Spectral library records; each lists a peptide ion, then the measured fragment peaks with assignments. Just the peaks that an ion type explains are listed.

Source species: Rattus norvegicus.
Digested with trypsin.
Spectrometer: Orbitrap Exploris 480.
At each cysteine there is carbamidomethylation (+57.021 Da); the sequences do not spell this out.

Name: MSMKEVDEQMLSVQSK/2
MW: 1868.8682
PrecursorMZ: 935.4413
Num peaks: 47
129.102 100 y1-H2O+
147.113 15 y1+
187.108 4 internal SV
191.085 8 a2+
216.098 4 internal QS
219.080 18 b2+
228.134 5 internal VQ
234.145 31 y2+
240.135 6 internal KE-H2O
258.145 4 internal KE
260.143 24 internal MK
315.167 6 internal SVQ
332.110 15 b3-H2O+
347.175 4 internal SMK
350.122 4 b3+
362.204 25 y3+
373.134 6 internal DEQ
389.185 5 internal MKE
461.272 18 y4+
472.242 4 internal KEVD
476.220 5 internal SMKE
478.215 9 b4+
504.176 4 internal DEQM
539.730 5 b9++
548.304 46 y5+
607.258 34 b5+
661.387 18 y6+
678.331 4 a6+
706.327 19 b6+
760.884 13 y13++
792.430 16 y7+
821.353 11 b7+
826.406 7 y14++
869.921 7 y15++
920.490 8 y8+
926.434 6 prec-H2O++
950.396 5 b8+
1049.529 18 y9+
1078.452 10 b9+
1164.557 38 y10+
1209.496 7 b10+
1263.625 34 y11+
1322.577 5 b11+
1391.592 6 b12-H2O+
1392.669 40 y12+
1409.605 4 b12+
1520.766 9 y13+
Confidence: 99%

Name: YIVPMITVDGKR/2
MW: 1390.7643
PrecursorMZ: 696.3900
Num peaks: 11
136.076 94 imm Y
175.119 49 y1+
249.160 85 a2+
277.155 66 b2+
360.235 26 y3+
508.781 37 y9++
675.379 29 y6+
788.461 30 y7+
919.503 15 y8+
1016.555 100 y9+
1115.625 14 y10+
Confidence: 99%

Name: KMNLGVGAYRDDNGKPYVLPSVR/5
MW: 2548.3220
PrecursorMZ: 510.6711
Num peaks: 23
129.066 4 internal GA
129.102 67 internal GV-CO
136.076 27 imm Y
157.097 4 internal GV
175.119 22 y1+
186.124 7 internal GK
228.134 5 internal NL
233.129 25 internal PY-CO
261.123 22 internal PY
360.192 11 internal PYV
361.220 12 y3+
374.185 14 b3+
458.272 100 y4+
487.269 6 b4+
544.291 27 b5+
571.357 13 y5+
670.424 15 y6+
792.416 11 b22+++
833.488 8 y7+
930.541 51 y8+
1619.794 11 b15+
1879.913 7 b17+
1906.981 10 y17+
Confidence: 99%